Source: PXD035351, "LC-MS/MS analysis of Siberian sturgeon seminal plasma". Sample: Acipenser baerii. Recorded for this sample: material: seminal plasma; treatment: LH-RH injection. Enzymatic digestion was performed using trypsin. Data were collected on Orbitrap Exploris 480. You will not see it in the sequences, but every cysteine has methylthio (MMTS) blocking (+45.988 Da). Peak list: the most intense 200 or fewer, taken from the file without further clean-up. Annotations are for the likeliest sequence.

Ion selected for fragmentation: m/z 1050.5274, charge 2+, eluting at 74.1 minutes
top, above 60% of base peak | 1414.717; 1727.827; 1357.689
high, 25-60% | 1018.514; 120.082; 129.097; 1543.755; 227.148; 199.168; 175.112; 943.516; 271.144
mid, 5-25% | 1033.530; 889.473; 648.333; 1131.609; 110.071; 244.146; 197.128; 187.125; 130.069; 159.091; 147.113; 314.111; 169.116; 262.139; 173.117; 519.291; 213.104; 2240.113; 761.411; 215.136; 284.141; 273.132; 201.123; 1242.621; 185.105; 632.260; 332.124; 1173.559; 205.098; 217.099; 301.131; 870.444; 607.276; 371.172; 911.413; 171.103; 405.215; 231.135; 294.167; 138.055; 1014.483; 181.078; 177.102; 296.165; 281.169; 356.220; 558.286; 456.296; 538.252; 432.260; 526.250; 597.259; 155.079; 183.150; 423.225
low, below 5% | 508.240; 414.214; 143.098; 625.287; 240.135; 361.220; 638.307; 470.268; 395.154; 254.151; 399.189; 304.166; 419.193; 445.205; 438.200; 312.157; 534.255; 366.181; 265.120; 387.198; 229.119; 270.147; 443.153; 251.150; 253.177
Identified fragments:
159.09	imm. W
356.22	b3+
361.22	y3+
432.26	y4+
519.29	y5+
648.33	y6+
761.41	y7+
870.44	b15++
889.47	y8+
1018.51	y9+
1727.83	y15-NH3+
Putative peptide: ILEWEGPEKEQIESAVSR
Chance of being right: 80%
Measured neutral mass: 2099.040 Da